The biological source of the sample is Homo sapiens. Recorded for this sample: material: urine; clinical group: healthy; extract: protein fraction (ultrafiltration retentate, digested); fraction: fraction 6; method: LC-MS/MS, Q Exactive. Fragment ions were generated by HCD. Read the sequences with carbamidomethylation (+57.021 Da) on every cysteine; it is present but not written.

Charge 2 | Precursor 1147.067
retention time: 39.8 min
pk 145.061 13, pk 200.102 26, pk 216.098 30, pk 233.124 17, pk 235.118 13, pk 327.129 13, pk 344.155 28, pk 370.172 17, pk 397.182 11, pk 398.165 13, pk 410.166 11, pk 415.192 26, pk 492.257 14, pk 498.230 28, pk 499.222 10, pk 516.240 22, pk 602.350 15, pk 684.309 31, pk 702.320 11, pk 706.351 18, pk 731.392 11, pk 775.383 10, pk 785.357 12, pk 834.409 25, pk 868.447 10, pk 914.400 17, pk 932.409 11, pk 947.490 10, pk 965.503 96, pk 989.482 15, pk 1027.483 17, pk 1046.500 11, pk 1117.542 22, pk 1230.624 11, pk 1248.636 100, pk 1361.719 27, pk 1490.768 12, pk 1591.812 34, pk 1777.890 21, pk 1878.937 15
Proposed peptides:
1) SGAQATWTELPWPHEKVDGAL, 99%
Modified residues: none; Calculated monoisotopic mass: 2292.1175 Da; Species: Homo sapiens; Measured neutral mass: 2292.119 Da; Residues the ladder does not order: S1-G2, P11-W12, K16-L21
Peak assignments:
y6	602.350
y7	731.392
y8	868.447
y9	965.503
y11	1248.636
y12	1361.719
y13	1490.768
y14	1591.812
y15	1777.890
y16	1878.937
b2	145.061
b3	216.098
b4	344.155
b5	415.192
b6	516.240
b7	702.320
b9	932.409
y9-H2O	947.490
y11-H2O	1230.624
b4-NH3	327.129
b5-H2O	397.182
b5-NH3	398.165
b6-H2O	498.230
b7-H2O	684.309
b8-H2O	785.357
b9-H2O	914.400
b10-H2O	1027.483
AQ internal	200.102
PH internal	235.118
PHEK internal	492.257
PHEKVD internal	706.351
PWPHEK internal	775.383